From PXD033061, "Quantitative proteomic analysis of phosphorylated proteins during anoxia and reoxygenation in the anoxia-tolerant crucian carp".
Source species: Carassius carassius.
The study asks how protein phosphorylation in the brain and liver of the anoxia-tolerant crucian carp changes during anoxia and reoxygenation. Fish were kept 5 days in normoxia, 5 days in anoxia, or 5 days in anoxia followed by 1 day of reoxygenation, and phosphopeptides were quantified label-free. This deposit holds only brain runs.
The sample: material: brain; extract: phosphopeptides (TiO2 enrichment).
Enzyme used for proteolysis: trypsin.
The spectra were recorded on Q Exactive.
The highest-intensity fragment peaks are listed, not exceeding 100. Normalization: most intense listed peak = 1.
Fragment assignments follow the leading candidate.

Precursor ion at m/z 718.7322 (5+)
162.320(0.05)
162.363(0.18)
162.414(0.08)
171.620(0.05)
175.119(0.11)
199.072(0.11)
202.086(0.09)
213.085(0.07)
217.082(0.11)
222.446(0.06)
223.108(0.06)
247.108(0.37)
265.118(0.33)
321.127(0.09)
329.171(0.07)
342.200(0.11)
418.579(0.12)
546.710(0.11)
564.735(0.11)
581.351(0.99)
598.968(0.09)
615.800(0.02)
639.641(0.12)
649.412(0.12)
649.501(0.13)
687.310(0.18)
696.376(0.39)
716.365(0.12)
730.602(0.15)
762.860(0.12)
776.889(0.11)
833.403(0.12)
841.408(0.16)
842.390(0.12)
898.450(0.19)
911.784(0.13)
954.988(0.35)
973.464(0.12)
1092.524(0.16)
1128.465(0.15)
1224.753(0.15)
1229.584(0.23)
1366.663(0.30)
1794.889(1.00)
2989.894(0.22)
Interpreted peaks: y1 +R at 175.119, y5 at 581.351, y6 +N(deam) at 696.376, y9 +C(cam)HV at 1092.524, y10 +H at 1229.584, y11 +H at 1366.663, y13 2+ +SV at 776.889, y14 2+ +E at 841.408, y15 +L at 1794.889, y15 3+ at 598.968, y25 3+ at 973.464, a2 at 265.118, internal-SE-H2O at 199.072, internal-SE at 217.082
ID: EYYSEADASHC(cam)IQQILESVHHC(cam)HVN(deam)GIVHR 90%
Elemental formula: C153H229N47O50S2 | Monoisotopic mass: 3588.6263 Da | Precursor mass error: -0.5 ppm | Share of listed intensity explained: 51% | Bond coverage: 10 of 29 | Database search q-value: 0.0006 | Order not shown by the fragments: E1-E5, A6-I15, S18-V19, C22-V24, G26-H29